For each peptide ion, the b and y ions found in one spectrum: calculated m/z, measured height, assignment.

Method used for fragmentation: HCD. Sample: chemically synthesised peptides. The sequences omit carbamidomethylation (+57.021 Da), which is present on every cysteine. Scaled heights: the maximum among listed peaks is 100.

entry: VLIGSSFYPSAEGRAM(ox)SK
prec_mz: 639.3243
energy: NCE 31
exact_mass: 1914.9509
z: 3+
moz: [1359.636, 1212.568, 1049.504, 952.452, 908.949, 865.420, 852.406, 795.865, 794.383, 767.354, 723.838, 680.322, 665.340, 608.318, 606.788, 525.256, 476.729, 452.217, 433.213, 383.265, 326.244, 234.145, 213.160, 147.113]
i: [3, 11, 100, 9, 3, 6, 36, 56, 6, 14, 13, 9, 9, 1, 30, 59, 3, 2, 1, 1, 2, 3, 81, 2]
annotation: ["y12", "y11", "y10", "y9", "y17^2", "y8", "y16^2", "y15^2", "y7", "y14^2", "y13^2", "y12^2", "y6", "y5", "y11^2", "y10^2", "y9^2", "y4", "y8^2", "b4", "b3", "y2", "b2", "y1"]

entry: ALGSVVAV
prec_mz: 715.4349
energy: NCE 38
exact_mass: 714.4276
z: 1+
moz: [527.319, 428.250, 329.182, 288.192, 242.150, 189.123, 185.128, 118.086]
i: [2, 13, 45, 4, 49, 21, 100, 3]
annotation: ["b6", "b5", "b4", "y3", "b3", "y2", "b2", "y1"]

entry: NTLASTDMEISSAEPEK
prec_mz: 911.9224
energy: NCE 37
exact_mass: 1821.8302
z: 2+
moz: [1494.663, 1423.626, 1336.594, 1235.546, 1120.519, 989.479, 860.436, 747.352, 660.320, 573.288, 502.251, 400.219, 373.208, 329.182, 276.155, 216.098, 147.113]
i: [6, 11, 5, 5, 8, 9, 13, 30, 14, 11, 10, 8, 100, 30, 12, 62, 13]
annotation: ["y14", "y13", "y12", "y11", "y10", "y9", "y8", "y7", "y6", "y5", "y4", "b4", "y3", "b3", "y2", "b2", "y1"]

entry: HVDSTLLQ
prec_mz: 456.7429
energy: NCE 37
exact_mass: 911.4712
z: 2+
moz: [766.409, 653.325, 540.241, 439.194, 352.162, 260.160, 237.135, 147.076]
i: [1, 15, 17, 6, 18, 17, 38, 100]
annotation: ["b7", "b6", "b5", "b4", "b3", "y2", "b2", "y1"]

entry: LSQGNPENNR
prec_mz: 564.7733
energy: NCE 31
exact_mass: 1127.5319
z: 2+
moz: [1015.455, 928.423, 800.365, 743.343, 629.300, 532.247, 508.231, 500.246, 464.715, 403.205, 386.203, 372.175, 329.182, 315.154, 289.162, 201.123, 175.119]
i: [6, 14, 51, 15, 100, 6, 24, 13, 29, 7, 4, 3, 3, 9, 6, 8, 3]
annotation: ["y9", "y8", "y7", "y6", "y5", "y4", "y9^2", "b5", "y8^2", "y3", "b4", "y6^2", "b3", "y5^2", "y2", "b2", "y1"]

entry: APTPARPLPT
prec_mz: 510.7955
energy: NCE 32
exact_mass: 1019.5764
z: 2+
moz: [949.547, 852.494, 804.473, 751.446, 654.393, 594.336, 583.356, 475.277, 427.255, 426.751, 376.227, 270.145, 217.118, 169.097, 120.066]
i: [4, 32, 14, 100, 7, 1, 2, 9, 2, 2, 17, 11, 26, 21, 1]
annotation: ["y9", "y8", "b8", "y7", "y6", "b6", "y5", "y9^2", "y4", "y8^2", "y7^2", "b3", "y2", "b2", "y1"]

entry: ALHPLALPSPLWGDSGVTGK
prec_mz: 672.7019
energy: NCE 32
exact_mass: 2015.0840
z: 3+
moz: [1116.568, 1110.667, 1019.516, 916.489, 906.432, 900.530, 720.352, 716.445, 663.331, 603.361, 558.788, 548.304, 532.324, 461.272, 453.719, 450.769, 419.240, 407.253, 404.250, 322.187, 305.182, 204.134, 185.128, 147.113]
i: [21, 26, 18, 13, 100, 45, 98, 78, 33, 31, 55, 29, 7, 15, 14, 11, 7, 10, 6, 40, 34, 20, 24, 47]
annotation: ["y11", "b11", "y10", "y18^2", "y9", "b9", "y8", "b7", "y7", "b6", "y11^2", "y6", "b5", "y5", "y9^2", "b9^2", "b4", "b8^2", "y4", "b3", "y3", "y2", "b2", "y1"]

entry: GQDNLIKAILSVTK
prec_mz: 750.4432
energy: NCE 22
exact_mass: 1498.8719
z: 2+
moz: [1353.774, 1314.799, 1252.726, 1153.658, 1085.729, 1066.625, 972.645, 953.541, 859.561, 840.457, 769.420, 731.466, 721.932, 677.390, 660.429, 657.903, 641.325, 626.867, 600.390, 547.345, 528.241, 434.261, 347.229, 301.114, 248.160, 186.087, 147.113]
i: [16, 9, 30, 12, 14, 28, 66, 23, 77, 16, 10, 58, 31, 25, 21, 62, 30, 4, 100, 35, 28, 45, 14, 8, 78, 14, 23]
annotation: ["b13", "y12", "b12", "b11", "y10", "b10", "y9", "b9", "y8", "b8", "b7", "y7", "y13^2", "b13^2", "y6", "y12^2", "b6", "b12^2", "y11^2", "y5", "b5", "y4", "y3", "b3", "y2", "b2", "y1"]

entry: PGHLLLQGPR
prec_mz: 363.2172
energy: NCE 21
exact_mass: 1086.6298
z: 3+
moz: [631.393, 570.336, 518.309, 495.796, 457.252, 405.224, 380.229, 329.193, 316.200, 292.140, 285.672, 272.172, 259.658, 229.130, 175.119, 165.100]
i: [16, 56, 78, 7, 100, 54, 20, 79, 19, 19, 18, 8, 39, 7, 8, 5]
annotation: ["b6", "y5", "b5", "y9^2", "y4", "b4", "b7^2", "y3", "b6^2", "b3", "y5^2", "y2", "b5^2", "y4^2", "y1", "y3^2"]